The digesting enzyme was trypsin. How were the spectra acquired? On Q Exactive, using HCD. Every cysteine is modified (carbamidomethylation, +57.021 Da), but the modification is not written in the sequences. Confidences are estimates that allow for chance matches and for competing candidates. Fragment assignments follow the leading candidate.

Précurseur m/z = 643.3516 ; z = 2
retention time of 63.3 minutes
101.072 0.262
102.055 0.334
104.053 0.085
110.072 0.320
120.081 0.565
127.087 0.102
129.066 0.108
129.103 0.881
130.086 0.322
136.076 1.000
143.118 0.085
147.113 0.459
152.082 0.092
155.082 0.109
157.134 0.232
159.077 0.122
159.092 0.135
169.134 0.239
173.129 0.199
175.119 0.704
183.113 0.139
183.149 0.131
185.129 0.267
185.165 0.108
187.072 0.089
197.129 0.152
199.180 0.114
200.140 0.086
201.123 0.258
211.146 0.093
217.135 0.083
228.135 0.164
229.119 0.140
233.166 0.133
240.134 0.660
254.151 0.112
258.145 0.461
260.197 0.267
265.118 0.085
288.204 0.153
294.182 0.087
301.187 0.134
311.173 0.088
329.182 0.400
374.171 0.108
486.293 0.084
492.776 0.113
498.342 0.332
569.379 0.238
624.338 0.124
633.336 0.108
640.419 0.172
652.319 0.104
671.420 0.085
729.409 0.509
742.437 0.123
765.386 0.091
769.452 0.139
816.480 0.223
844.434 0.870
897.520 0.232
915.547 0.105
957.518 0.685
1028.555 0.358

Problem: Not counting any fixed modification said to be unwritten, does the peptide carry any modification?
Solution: No, none.

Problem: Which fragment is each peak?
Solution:
ion	m/z
y1	175.12
y2	288.20
y4	498.34
y5	569.38
y6	729.41
y7	844.43
y8	957.52
y9	1028.56
b3	258.15
b4	329.18
b3-H2O	240.13
b4-H2O	311.17
a4	301.19

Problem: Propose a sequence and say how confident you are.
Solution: GSLALDCAPLLR
Estimated confidence: 99%

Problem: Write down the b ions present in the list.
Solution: b3 and b4.

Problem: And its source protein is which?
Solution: ALK tyrosine kinase receptor (ALK, Q9UM73, Homo sapiens), residues 89 to 100.

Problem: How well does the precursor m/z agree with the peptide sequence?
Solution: m/z (calc) = 643.3503; error = +2.1 ppm.